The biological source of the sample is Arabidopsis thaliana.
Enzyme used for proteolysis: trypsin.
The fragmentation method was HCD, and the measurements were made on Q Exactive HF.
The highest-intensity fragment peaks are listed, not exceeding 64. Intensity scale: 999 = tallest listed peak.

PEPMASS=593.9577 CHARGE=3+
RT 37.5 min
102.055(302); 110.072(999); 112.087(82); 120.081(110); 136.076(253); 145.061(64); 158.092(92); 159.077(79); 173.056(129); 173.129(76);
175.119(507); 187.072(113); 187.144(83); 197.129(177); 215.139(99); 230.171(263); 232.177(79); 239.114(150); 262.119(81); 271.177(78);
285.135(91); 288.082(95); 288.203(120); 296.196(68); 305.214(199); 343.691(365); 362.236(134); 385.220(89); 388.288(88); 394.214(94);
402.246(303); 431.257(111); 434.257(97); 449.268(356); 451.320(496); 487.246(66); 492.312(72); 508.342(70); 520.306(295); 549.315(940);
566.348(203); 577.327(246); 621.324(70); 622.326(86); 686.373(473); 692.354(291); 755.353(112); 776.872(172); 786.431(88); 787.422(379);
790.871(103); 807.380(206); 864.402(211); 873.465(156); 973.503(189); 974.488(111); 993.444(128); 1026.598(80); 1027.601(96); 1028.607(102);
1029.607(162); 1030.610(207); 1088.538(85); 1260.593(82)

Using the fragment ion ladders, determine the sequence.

The precursor ion (m/z 593.9577, charge 3+) has a neutral mass of 1778.851 Da.

y series, read from the C-terminus, beginning at water plus a proton (19.018):
y1 175.119: +156.101 = R
y2 288.203: +113.084 = L/I
y3 402.246: +114.043 = N
y4 549.315: +147.069 = F
y5 686.373: +137.058 = H
y6 787.422: +101.049 = T
Remaining mass between the last y ion and MH+: 992.44 = unidentified residues

The b ions, taken from the N-terminus, build up from a proton (1.007):
b1 362.236: +361.229 = G with the terminal +304.21
b2 449.268: +87.032 = S
b3 520.306: +71.038 = A
b4 577.327: +57.021 = G
b5 692.354: +115.027 = D
b6 807.380: +115.026 = D
b7 864.402: +57.022 = G
b8 993.444: +129.042 = E

For the matched peptide, [TMTpro]-GSAGDDGETHFNLR, the calculated mass is 1778.851 Da. The mass differences alone cannot distinguish L from I.

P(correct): 99%
Interpreted peaks: imm(H) = 110.072, y4 = 549.315, y1 = 175.119, y5 = 686.373, y6 = 787.422, y5++ = 343.691, b2 = 449.268, y3 = 402.246, imm(E) = 102.055, b3 = 520.306, b5 = 692.354, b4 = 577.327, b7 = 864.402, b6 = 807.380, intact tag = 305.214, int TH = 239.114, b1 = 362.236, int GD = 173.056, b8 = 993.444, y2 = 288.203, int GE = 187.072, b2-H2O = 431.257, imm(F) = 120.081, int GDD = 288.082, y6++ = 394.214, y1-NH3 = 158.092, int HF = 285.135, y3-NH3 = 385.220, imm(R-NH3) = 112.087, int FN = 262.119, int SA = 159.077, y2-NH3 = 271.177, a3 = 492.312, y8++ = 487.246, int GD-CO = 145.061